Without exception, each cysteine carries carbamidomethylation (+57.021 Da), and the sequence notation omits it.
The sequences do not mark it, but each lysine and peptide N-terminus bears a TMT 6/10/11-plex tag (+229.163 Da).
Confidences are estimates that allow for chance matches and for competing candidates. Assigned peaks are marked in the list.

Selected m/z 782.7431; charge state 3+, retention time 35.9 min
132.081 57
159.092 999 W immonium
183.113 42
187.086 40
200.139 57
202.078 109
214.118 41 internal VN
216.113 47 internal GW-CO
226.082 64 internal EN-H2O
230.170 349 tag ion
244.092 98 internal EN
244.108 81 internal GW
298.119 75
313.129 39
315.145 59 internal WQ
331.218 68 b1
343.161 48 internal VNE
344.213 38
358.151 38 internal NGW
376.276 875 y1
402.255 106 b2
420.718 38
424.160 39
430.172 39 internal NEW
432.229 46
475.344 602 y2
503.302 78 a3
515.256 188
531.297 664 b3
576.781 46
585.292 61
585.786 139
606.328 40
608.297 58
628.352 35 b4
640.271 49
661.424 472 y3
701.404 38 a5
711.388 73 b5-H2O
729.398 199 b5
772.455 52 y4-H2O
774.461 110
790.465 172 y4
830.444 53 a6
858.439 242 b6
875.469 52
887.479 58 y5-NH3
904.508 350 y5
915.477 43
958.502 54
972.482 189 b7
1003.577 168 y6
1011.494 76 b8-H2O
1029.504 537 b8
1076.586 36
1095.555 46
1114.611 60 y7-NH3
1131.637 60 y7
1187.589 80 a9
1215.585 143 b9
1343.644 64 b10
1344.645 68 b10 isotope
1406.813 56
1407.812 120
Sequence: TAEPTENGWQVNEWVK, probability 0.99
Mods: only the fixed ones | Chemical formula: C100[13C]8H162N24[15N]2O32 | Explained intensity: 82% | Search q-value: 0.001

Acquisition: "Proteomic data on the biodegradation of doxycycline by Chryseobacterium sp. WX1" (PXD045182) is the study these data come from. Sample species: Chryseobacterium sp. P567. Sample conditions: strain: WX1; material: cells; time: 24 h; medium: doxycycline degradation medium. Protein cleavage by trypsin. The fragmentation method was HCD, and the measurements were made on Orbitrap Exploris 480.